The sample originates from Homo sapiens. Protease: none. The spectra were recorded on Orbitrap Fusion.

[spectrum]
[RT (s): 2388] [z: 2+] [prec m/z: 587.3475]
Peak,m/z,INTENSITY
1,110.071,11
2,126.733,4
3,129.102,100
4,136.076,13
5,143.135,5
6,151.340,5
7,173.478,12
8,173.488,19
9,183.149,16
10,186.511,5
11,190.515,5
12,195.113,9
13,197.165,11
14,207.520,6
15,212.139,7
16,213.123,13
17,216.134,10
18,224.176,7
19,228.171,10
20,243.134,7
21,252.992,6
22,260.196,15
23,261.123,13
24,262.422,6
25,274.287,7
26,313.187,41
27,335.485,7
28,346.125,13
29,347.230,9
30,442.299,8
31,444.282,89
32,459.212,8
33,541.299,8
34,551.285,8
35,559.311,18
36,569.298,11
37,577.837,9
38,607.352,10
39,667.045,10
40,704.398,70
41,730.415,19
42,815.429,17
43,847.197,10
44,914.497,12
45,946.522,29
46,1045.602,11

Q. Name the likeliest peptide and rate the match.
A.
#1 KVLEPYPSKL: 99%

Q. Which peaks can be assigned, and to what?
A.
- 444.282: y4
- 704.398: y6
- 313.187: int PSK
- 946.522: y8
- 730.415: b6
- 815.429: y7-H2O
- 260.196: y2
- 261.123: int PY
- 136.076: Imm-Y
- 914.497: b8
- 1045.602: y9
- 228.171: b2
- 607.352: y5
- 216.134: int SK
- 347.230: y3
- 243.134: int LE